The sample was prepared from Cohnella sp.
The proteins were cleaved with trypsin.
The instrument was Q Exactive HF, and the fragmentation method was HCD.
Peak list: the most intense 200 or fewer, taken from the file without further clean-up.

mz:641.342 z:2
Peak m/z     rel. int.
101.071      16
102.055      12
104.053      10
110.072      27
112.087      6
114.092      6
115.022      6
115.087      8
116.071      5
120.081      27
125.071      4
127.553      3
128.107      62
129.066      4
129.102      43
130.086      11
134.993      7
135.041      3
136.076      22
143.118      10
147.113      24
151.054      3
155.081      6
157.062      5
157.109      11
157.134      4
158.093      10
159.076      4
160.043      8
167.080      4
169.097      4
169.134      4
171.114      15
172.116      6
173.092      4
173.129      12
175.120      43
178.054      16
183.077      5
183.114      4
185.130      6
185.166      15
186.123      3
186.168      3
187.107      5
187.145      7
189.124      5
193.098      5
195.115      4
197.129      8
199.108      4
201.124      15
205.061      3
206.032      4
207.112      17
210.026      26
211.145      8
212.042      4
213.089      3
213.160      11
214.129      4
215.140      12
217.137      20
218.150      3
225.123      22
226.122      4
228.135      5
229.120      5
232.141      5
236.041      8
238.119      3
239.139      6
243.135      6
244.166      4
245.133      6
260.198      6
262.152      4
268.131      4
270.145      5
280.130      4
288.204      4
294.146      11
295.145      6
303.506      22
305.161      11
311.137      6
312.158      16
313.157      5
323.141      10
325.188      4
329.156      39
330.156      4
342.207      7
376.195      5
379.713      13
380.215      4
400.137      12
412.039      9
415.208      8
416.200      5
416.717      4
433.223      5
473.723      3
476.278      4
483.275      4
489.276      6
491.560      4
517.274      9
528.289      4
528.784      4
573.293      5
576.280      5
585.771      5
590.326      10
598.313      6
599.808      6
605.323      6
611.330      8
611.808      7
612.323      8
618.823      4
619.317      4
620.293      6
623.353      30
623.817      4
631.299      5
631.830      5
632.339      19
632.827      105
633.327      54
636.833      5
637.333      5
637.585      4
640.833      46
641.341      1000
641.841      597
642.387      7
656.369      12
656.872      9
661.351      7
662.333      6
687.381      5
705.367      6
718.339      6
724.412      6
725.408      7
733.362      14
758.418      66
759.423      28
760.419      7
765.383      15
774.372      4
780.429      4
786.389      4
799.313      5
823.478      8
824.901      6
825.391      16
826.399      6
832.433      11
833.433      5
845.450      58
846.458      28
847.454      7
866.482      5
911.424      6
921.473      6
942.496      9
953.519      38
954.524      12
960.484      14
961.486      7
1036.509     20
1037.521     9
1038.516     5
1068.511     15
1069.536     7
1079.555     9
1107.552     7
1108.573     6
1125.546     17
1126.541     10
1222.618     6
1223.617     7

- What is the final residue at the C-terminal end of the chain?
  R = arginine.

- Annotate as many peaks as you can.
  175.120 [y1], 953.519 [y7], 1125.546 [y9], 214.129 [b2], 329.156 [b3], 733.362 [b6], 832.433 [b7], 416.717 [b7^2+], 960.484 [b8], 1107.552 [b9], 157.109 [y1-H2O], 158.093 [y1-NH3], 305.161 [y2-NH3], 433.223 [y3-NH3], 942.496 [b8-H2O], 705.367 [a6], 1079.555 [a9], 632.339 [precursor-H2O^2+], 632.827 [precursor-NH3^2+], 641.341 [precursor^2+], 101.071 [imm Q], 112.087 [imm R-NH3], 120.081 [imm F], 136.076 [imm Y], 633.327 [precursor-NH3^2+ iso1], 641.841 [precursor^2+ iso1], 833.433 [b7 iso1], 954.524 [y7 iso1], 961.486 [b8 iso1], 1126.541 [y9 iso1]

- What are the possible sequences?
  RGDYQIVQFR
ID confidence: 98%